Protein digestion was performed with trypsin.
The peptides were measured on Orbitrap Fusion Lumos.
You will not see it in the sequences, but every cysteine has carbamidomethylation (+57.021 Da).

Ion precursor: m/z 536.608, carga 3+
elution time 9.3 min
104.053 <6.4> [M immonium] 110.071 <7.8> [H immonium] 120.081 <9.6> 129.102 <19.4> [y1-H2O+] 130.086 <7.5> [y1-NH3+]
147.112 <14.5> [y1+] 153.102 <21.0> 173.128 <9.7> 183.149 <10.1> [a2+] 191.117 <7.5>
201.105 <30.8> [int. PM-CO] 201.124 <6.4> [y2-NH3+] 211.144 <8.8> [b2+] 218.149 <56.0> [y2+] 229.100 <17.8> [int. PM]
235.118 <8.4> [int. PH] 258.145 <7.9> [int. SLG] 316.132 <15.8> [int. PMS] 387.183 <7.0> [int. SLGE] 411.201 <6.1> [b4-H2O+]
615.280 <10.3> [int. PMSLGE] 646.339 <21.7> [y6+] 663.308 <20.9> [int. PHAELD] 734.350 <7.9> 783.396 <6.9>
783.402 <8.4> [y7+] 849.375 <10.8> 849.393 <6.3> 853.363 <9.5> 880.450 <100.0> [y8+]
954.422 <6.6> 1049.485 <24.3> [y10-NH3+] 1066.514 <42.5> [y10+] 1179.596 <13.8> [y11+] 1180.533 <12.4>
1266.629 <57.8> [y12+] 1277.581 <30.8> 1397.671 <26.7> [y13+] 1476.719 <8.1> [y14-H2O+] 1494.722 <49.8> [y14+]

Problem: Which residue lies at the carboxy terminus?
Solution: It is lysine (K).

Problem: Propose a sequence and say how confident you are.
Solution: IPMSLGEPHAELDAK (99%)

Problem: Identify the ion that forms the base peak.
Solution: It is y8+ at m/z 880.450: the last 8 residues (PHAELDAK), charge 1+.

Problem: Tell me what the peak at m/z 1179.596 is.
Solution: For m/z 1179.596, the assignment is y11+: the last 11 residues (LGEPHAELDAK), charge 1+.